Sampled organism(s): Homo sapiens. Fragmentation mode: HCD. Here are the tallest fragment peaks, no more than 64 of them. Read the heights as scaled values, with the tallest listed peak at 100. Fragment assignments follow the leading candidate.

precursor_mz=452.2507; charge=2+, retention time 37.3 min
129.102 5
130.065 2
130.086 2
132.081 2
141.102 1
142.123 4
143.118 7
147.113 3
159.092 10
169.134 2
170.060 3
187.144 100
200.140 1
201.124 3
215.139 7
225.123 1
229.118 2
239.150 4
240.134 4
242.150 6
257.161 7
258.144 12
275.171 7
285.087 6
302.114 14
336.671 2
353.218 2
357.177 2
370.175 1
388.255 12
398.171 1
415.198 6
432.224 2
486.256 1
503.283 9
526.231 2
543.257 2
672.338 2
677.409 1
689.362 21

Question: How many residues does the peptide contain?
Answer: Number of residues: 7.

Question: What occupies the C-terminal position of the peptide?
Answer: That is lysine (K).

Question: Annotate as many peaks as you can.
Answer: y_1-H2O at 129.10 | y_1-NH3 at 130.09 | y_1 at 147.11 | imm(W) at 159.09 | a_2 at 187.14 | int N[Deamidated]I-CO at 201.12 | b_2 at 215.14 | int N[Deamidated]I at 229.12 | int IQ at 242.15 | y_2-H2O at 257.16 | y_2-NH3 at 258.14 | y_2 at 275.17 | int WN[Deamidated] at 302.11 | y_5-NH3^2 at 336.67 | int N[Deamidated]IQ at 357.18 | y_3 at 388.26 | int LWN[Deamidated] at 415.20 | y_4-NH3 at 486.26 | y_4 at 503.28 | int WN[Deamidated]IQ at 543.26 | y_5-NH3 at 672.34 | y_5 at 689.36

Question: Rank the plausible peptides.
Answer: TLWN[Deamidated]IQK (firm)

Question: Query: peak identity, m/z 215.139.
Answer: The ion observed at m/z 215.139 is b_2. It represents the first 2 residues (TL), charge 1+.